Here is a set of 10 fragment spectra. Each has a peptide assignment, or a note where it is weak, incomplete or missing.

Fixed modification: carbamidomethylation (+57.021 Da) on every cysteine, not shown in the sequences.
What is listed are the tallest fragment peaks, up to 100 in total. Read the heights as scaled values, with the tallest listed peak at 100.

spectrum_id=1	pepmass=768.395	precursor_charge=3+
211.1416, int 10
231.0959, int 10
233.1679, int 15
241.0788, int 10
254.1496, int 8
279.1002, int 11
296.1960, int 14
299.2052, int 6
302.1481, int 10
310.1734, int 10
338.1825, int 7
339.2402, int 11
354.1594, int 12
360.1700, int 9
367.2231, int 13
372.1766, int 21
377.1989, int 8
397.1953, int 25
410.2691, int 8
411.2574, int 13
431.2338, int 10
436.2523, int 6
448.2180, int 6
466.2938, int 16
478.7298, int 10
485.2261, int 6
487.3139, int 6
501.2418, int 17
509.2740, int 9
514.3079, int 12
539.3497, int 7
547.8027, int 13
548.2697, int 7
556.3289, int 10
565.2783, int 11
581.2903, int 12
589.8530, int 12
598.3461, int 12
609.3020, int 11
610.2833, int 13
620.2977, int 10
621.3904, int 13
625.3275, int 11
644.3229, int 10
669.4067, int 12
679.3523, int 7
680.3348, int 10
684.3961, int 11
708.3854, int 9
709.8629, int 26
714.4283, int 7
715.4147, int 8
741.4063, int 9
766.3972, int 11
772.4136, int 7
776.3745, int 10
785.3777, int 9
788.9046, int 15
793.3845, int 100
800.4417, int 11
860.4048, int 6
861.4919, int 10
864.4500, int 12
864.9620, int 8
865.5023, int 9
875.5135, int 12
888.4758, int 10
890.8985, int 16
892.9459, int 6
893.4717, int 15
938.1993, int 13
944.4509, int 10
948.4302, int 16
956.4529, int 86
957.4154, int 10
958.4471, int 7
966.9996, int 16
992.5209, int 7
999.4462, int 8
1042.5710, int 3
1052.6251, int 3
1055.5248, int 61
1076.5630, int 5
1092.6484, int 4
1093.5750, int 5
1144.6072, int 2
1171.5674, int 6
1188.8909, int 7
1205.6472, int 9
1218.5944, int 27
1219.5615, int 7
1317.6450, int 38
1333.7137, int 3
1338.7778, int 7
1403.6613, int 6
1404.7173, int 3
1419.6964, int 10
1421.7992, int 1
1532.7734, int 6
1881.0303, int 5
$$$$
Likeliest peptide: EEIFGPVLTVYVYPDDKYR [confident, 99%]
Intensity explained: 40% | Backbone bonds with an ion: 10 of 18 | Neutral mass: 2302.163 Da
Labelled peaks: 793.3845 -> y6, 956.4529 -> y7, 1055.5248 -> y8, 1317.6450 -> y10, 1218.5944 -> y9, 709.8629 -> y11^2+, 397.1953 -> y6^2+, 372.1766 -> b3, 501.2418 -> b4-H2O, 354.1594 -> b3-H2O, 864.4500 -> y14^2+, 766.3972 -> y12^2+, 302.1481 -> internal FGP, 231.0959 -> a2, 241.0788 -> b2-H2O, 478.7298 -> y7^2+, 254.1496 -> internal GPV, 338.1825 -> y2

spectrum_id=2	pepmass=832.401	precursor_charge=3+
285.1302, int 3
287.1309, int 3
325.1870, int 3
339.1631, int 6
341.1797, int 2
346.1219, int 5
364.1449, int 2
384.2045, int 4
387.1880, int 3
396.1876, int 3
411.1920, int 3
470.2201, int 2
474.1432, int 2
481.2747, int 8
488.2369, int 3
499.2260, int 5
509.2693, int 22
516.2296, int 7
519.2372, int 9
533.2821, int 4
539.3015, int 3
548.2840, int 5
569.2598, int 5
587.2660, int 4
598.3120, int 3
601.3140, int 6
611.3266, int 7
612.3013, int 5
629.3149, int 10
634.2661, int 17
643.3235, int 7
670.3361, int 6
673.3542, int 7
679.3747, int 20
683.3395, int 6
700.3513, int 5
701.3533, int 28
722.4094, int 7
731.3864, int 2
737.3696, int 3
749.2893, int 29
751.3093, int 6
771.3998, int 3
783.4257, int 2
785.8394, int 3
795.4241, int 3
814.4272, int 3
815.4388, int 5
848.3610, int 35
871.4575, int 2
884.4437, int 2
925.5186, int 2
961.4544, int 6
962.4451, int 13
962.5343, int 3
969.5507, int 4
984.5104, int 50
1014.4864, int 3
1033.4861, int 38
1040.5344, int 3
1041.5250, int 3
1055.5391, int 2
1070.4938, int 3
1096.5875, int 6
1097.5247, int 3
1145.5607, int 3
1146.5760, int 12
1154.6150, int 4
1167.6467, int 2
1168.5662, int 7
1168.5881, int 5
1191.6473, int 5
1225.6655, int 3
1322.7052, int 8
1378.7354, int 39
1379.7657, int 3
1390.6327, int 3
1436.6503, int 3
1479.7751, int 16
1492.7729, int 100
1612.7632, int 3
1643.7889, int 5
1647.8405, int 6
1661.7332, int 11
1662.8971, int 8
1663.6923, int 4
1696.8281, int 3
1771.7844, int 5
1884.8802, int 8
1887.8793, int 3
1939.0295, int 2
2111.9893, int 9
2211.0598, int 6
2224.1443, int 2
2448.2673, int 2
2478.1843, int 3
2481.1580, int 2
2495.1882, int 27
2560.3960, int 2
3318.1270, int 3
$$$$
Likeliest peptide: FHVNLLCGEEQGADAALHFNPR [fairly confident, 90%]
Intensity explained: 17% | Backbone bonds with an ion: 12 of 21 | Neutral mass: 2494.181 Da
Labelled peaks: 848.3610 -> b16-NH3^2+, 2495.1882 -> p, 2111.9893 -> y19, 1884.8802 -> y17, 611.3266 -> b5, 2211.0598 -> y20, 670.3361 -> y5, 1168.5881 -> y11, 1771.7844 -> y16, 533.2821 -> y4, 384.2045 -> b3, 1040.5344 -> y9, 285.1302 -> b2, 1070.4938 -> b9, 785.8394 -> b14^2+, 1097.5247 -> y20-NH3^2+, 783.4257 -> y6, 884.4437 -> b7, 925.5186 -> y8

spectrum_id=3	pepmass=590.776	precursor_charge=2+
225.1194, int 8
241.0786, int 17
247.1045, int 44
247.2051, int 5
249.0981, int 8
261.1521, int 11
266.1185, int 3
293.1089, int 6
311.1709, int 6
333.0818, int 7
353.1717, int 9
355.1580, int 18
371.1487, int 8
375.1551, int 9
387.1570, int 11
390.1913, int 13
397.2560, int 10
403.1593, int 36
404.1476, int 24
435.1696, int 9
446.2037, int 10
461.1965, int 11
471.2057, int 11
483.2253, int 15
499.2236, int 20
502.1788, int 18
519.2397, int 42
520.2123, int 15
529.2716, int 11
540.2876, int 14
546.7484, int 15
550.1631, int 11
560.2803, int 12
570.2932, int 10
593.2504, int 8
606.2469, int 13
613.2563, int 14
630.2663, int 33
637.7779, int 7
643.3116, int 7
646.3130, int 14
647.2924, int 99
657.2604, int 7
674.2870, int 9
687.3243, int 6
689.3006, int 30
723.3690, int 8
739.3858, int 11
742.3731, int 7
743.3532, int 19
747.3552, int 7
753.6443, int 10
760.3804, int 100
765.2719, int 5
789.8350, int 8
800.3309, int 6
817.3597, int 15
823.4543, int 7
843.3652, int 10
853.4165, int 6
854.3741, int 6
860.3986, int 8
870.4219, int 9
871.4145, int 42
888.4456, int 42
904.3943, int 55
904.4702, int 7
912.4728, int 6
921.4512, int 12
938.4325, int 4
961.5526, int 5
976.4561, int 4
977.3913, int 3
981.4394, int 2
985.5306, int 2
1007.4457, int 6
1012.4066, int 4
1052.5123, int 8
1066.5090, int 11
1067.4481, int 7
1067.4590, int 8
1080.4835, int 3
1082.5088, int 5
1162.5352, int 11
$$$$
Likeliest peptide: EYQLQEENK [confident, 99%]
Intensity explained: 40% | Backbone bonds with an ion: 6 of 8 | Neutral mass: 1179.537 Da
Labelled peaks: 760.3804 -> y6, 647.2924 -> y5, 519.2397 -> y4, 888.4456 -> y7, 871.4145 -> y7-NH3, 403.1593 -> b3-H2O, 630.2663 -> y5-NH3, 404.1476 -> b3-NH3, 743.3532 -> y6-NH3, 390.1913 -> y3, 261.1521 -> y2, 870.4219 -> y7-H2O, 742.3731 -> y6-H2O, 293.1089 -> b2

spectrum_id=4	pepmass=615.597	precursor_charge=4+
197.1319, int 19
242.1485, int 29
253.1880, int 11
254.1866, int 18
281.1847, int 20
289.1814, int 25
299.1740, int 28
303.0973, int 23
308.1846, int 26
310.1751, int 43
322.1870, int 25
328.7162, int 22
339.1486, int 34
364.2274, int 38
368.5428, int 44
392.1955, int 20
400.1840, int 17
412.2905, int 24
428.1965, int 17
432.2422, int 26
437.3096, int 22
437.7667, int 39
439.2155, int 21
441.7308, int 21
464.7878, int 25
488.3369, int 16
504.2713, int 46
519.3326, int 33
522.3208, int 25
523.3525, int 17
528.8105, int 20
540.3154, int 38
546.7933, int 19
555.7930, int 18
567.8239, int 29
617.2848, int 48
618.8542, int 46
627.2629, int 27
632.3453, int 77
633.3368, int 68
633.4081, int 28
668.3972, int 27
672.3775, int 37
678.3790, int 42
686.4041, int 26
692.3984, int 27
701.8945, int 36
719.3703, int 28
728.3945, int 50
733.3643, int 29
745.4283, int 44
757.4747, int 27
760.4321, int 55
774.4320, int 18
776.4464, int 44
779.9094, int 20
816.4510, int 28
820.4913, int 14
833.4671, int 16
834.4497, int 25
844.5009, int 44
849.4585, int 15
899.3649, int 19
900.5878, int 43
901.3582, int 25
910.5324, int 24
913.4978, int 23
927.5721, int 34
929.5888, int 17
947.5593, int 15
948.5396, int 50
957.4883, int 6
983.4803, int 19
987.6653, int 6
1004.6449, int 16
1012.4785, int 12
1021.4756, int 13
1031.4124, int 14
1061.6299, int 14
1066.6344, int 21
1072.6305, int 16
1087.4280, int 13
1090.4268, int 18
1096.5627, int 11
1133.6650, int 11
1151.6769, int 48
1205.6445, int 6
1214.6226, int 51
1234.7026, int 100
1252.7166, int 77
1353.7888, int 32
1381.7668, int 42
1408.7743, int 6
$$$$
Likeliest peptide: IGHPKPALLHSTFFPALQGAQTK [fairly confident, 90%]
Intensity explained: 24% | Backbone bonds with an ion: 8 of 22 | Neutral mass: 2458.359 Da
Labelled peaks: 1234.7026 -> b12-H2O, 632.3453 -> y6, 1252.7166 -> b12, 728.3945 -> y7-NH3, 1151.6769 -> b11, 504.2713 -> y5, 745.4283 -> y7, 1381.7668 -> b13-H2O, 927.5721 -> b9, 567.8239 -> b11-NH3^2+, 816.4510 -> y8, 913.4978 -> y9, 392.1955 -> internal FFP, 849.4585 -> b16-NH3^2+, 1133.6650 -> b11-H2O

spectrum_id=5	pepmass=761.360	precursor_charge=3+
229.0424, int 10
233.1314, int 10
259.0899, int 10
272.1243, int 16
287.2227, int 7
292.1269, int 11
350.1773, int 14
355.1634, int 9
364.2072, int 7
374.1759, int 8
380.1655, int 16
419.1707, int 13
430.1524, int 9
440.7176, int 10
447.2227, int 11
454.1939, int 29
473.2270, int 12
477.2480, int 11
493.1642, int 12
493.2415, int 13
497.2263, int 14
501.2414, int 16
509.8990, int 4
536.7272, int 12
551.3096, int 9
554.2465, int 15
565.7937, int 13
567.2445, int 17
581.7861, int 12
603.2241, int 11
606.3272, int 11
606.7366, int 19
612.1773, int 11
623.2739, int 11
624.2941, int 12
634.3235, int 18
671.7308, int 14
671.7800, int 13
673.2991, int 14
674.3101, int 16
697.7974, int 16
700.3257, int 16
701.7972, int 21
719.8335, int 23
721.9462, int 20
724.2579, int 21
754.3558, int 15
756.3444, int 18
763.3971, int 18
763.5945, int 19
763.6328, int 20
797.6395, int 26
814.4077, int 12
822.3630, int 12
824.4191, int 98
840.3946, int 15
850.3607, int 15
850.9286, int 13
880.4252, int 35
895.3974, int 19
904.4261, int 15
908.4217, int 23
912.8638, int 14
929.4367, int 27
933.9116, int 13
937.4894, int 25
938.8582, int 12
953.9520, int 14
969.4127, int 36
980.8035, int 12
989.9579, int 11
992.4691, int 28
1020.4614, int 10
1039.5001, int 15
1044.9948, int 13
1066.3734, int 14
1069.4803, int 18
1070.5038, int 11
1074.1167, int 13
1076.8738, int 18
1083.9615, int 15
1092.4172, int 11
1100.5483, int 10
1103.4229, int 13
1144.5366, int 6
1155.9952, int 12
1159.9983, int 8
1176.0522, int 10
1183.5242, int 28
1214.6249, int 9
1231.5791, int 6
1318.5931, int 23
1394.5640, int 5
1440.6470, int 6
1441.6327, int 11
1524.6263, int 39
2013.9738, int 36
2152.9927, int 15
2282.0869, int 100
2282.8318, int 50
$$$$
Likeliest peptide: HMGQKEEEVNYLYGQLSEK [fairly confident, 90%]
Intensity explained: 24% | Backbone bonds with an ion: 7 of 18 | Neutral mass: 2281.058 Da
Labelled peaks: 2282.0869 -> p, 824.4191 -> y7, 2013.9738 -> y17, 969.4127 -> b8, 454.1939 -> b4, 937.4894 -> y8, 895.3974 -> b15-NH3^2+, 673.2991 -> b11^2+, 822.3630 -> b7-H2O, 1441.6327 -> b12-NH3, 1100.5483 -> y9, 1214.6249 -> y10, 1440.6470 -> b12-H2O

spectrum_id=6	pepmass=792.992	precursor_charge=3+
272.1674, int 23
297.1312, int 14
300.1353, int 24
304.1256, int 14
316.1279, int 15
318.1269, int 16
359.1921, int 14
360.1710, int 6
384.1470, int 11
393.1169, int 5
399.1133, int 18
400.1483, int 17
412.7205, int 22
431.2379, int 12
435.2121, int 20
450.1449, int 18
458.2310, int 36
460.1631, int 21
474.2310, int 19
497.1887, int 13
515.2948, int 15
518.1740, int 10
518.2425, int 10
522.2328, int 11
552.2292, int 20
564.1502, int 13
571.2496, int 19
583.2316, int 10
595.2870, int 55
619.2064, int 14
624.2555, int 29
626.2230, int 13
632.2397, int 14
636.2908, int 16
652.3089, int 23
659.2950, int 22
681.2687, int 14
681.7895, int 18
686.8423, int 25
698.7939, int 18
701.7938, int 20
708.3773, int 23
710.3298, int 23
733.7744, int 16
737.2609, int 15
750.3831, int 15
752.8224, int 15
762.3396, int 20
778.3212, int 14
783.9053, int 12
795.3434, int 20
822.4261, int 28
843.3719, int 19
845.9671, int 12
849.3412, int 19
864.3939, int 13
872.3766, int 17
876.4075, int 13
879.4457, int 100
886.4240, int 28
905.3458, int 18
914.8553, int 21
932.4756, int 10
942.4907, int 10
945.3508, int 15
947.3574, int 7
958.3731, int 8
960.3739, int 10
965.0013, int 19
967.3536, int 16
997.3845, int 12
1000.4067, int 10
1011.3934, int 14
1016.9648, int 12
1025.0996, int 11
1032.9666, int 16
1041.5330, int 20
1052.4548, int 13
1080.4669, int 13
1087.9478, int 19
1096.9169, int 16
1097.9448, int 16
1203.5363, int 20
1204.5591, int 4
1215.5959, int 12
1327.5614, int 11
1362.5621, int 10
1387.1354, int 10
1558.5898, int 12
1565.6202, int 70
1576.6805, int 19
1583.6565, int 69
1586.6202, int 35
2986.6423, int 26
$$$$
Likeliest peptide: SPMAYMNYGCYCGLGGHGEPR [confident, 99%]
Intensity explained: 30% | Backbone bonds with an ion: 11 of 20 | Neutral mass: 2375.954 Da
Labelled peaks: 879.4457 -> y9, 1565.6202 -> y14-NH3, 595.2870 -> y5, 458.2310 -> y4, 822.4261 -> y8, 300.1353 -> internal PMA, 652.3089 -> y6, 272.1674 -> y2, 701.7938 -> y13-NH3^2+, 1087.9478 -> y19-H2O^2+, 681.7895 -> y12^2+, 905.3458 -> y16-H2O^2+, 1096.9169 -> y19^2+, 316.1279 -> b3, 681.2687 -> b6, 497.1887 -> internal MAYM, 997.3845 -> b9-H2O, 960.3739 -> b17^2+, 1362.5621 -> y12, 958.3731 -> b8

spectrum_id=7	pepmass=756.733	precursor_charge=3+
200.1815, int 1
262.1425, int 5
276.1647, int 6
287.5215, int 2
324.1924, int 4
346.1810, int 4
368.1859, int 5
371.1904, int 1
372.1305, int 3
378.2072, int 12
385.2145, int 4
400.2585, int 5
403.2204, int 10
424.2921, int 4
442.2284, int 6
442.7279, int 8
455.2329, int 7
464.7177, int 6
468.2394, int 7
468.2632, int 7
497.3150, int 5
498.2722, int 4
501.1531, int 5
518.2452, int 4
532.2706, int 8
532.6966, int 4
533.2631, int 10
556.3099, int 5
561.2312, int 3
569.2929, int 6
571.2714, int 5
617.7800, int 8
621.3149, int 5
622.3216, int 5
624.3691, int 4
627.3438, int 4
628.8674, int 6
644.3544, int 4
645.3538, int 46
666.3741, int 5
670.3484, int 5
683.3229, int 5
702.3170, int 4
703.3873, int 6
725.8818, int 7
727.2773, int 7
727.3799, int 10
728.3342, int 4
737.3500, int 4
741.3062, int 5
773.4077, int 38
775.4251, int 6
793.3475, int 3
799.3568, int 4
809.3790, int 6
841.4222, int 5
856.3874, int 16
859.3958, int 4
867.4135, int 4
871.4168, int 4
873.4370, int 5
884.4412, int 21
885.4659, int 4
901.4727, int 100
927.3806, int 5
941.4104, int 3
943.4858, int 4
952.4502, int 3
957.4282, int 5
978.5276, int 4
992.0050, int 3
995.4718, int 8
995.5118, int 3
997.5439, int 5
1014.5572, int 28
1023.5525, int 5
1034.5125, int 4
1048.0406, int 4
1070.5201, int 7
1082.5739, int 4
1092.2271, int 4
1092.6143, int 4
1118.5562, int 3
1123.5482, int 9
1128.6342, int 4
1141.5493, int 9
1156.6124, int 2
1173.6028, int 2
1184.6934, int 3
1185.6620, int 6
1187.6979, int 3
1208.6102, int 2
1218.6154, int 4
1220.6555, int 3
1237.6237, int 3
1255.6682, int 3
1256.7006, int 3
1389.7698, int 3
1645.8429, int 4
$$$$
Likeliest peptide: ALTPLQEEMAGLLQQIEVER [fairly confident, 90%]
Intensity explained: 45% | Backbone bonds with an ion: 9 of 19 | Neutral mass: 2267.177 Da
Labelled peaks: 901.4727 -> y7, 645.3538 -> y5, 773.4077 -> y6, 1014.5572 -> y8, 884.4412 -> y7-NH3, 378.2072 -> y6-H2O^2+, 1141.5493 -> b11, 1123.5482 -> b11-H2O, 442.7279 -> y7-NH3^2+, 995.4718 -> b9-H2O, 532.2706 -> y4, 442.2284 -> y7-H2O^2+, 624.3691 -> b6, 943.4858 -> y16^2+, 385.2145 -> y3-H2O, 627.3438 -> y5-H2O, 992.0050 -> y17^2+, 371.1904 -> internal LQE

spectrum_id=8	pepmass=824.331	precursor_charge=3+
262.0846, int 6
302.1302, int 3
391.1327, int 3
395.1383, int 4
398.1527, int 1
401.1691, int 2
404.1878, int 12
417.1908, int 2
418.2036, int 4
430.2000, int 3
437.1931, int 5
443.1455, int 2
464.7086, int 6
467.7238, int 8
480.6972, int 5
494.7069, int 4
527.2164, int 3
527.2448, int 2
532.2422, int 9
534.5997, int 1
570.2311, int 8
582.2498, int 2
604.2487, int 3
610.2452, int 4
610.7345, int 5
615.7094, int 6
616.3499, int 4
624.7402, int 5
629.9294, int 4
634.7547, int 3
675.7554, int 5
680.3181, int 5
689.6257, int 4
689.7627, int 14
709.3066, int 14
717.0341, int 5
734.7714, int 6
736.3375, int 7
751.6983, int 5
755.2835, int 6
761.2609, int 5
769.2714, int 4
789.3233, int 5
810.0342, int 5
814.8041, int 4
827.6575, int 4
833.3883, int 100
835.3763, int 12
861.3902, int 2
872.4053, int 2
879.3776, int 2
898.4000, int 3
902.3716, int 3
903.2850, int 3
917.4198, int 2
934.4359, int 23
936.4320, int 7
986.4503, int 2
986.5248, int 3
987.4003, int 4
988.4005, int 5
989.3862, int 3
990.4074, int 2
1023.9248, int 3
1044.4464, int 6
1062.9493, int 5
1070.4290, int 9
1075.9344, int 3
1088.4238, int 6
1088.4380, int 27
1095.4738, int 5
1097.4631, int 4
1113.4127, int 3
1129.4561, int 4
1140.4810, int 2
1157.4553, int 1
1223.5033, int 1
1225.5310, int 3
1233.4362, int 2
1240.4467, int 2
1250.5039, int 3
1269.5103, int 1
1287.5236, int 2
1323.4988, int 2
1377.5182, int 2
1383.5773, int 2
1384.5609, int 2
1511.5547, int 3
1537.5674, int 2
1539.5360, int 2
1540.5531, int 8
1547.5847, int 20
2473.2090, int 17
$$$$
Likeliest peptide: CHPGTGVDYTCECTPGFQGDGR [confident, 99%]
Intensity explained: 45% | Backbone bonds with an ion: 11 of 21 | Neutral mass: 2469.971 Da
Labelled peaks: 833.3883 -> y8, 1088.4380 -> b10, 934.4359 -> y9, 709.3066 -> b7, 404.1878 -> y4, 1070.4290 -> b10-H2O, 532.2422 -> y5, 467.7238 -> y9^2+, 736.3375 -> y7, 262.0846 -> internal TC, 624.7402 -> b11^2+, 988.4005 -> b9 13C, 987.4003 -> b9, 610.2452 -> b6, 769.2714 -> b13^2+, 417.1908 -> y8^2+, 1377.5182 -> b12, 917.4198 -> y9-NH3, 1537.5674 -> b13, 527.2448 -> internal PGTGVD, 1223.5033 -> y11

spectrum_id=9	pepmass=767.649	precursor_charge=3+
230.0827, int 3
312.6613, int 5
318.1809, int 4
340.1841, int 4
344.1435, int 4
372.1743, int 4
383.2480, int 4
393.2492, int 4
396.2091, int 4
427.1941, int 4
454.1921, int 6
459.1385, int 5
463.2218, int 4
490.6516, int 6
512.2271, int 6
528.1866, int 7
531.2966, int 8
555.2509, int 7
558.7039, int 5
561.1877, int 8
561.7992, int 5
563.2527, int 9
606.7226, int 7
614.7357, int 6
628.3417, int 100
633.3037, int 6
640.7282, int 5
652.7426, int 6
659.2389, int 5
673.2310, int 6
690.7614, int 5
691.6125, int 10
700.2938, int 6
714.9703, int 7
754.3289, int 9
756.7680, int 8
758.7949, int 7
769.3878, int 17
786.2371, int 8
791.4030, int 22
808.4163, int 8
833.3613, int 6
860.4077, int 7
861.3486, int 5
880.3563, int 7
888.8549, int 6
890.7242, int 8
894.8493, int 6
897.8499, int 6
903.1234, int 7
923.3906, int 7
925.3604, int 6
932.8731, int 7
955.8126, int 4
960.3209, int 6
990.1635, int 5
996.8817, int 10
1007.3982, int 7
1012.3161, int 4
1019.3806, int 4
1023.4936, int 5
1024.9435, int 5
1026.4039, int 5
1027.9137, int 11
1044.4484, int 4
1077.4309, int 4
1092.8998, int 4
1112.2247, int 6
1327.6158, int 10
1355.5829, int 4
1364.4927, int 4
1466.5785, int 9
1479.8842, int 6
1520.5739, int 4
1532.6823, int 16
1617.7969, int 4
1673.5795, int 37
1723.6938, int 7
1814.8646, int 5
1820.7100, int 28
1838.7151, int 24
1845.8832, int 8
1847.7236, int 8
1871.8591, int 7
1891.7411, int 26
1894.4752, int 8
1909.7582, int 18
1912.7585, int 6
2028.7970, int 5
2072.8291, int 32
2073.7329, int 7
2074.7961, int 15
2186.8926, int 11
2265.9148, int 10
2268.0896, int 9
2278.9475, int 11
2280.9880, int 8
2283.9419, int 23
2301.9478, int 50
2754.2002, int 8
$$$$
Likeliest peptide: M[Oxidation]VKGVPCCWHCEACDGYR [tentative, 40%]
Neutral mass: 2299.925 Da
Labelled peaks: 628.3417 -> b6, 1673.5795 -> y12, 1027.9137 -> y16^2+, 531.2966 -> b5, 1019.3806 -> y16-NH3^2+, 1077.4309 -> y17^2+

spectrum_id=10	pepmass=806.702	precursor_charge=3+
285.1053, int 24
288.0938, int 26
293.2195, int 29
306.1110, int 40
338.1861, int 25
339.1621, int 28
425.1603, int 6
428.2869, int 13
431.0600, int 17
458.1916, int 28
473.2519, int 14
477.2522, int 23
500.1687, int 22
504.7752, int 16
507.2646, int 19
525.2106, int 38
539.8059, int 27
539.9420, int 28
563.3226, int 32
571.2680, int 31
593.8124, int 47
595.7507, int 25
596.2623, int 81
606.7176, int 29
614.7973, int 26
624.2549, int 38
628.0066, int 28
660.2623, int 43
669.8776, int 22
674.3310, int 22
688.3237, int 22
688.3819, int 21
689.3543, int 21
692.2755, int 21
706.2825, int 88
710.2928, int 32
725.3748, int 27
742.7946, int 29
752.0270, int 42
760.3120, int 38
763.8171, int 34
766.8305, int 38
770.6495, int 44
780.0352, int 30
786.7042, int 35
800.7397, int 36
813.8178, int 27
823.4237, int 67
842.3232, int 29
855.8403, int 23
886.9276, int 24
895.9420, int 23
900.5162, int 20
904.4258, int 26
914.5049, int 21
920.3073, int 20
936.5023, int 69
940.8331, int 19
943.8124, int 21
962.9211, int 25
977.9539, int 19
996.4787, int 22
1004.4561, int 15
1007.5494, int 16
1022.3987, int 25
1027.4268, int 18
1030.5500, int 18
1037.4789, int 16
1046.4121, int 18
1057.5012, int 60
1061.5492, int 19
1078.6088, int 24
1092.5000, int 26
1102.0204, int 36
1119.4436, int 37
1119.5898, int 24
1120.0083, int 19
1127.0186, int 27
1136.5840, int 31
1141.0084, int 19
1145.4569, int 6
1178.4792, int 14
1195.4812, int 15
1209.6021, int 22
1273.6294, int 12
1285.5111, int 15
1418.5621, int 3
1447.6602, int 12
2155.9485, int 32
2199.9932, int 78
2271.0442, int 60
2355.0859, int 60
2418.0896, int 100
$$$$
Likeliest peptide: M[Oxidation]ASASQGHFDAYEALDLTEFAK [confident, 99%]
Intensity explained: 26% | Backbone bonds with an ion: 12 of 21 | Neutral mass: 2417.084 Da
Labelled peaks: 2418.0896 -> p, 706.2825 -> b13^2+, 2199.9932 -> y20, 936.5023 -> y8, 823.4237 -> y7, 2271.0442 -> y21, 306.1110 -> b3, 1119.4436 -> b11, 1136.5840 -> y10, 458.1916 -> b9-H2O^2+, 1127.0186 -> y21-H2O^2+, 962.9211 -> b18^2+, 855.8403 -> b16^2+, 977.9539 -> y17^2+, 1027.4268 -> b19^2+, 1007.5494 -> y9

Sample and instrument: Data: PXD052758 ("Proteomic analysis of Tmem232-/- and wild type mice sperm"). Sample organism: Mus musculus. Protease for the digest: trypsin. Recorded on timsTOF Pro. Processing: isotope clusters collapsed and converted to charge 1; other peaks left as measured.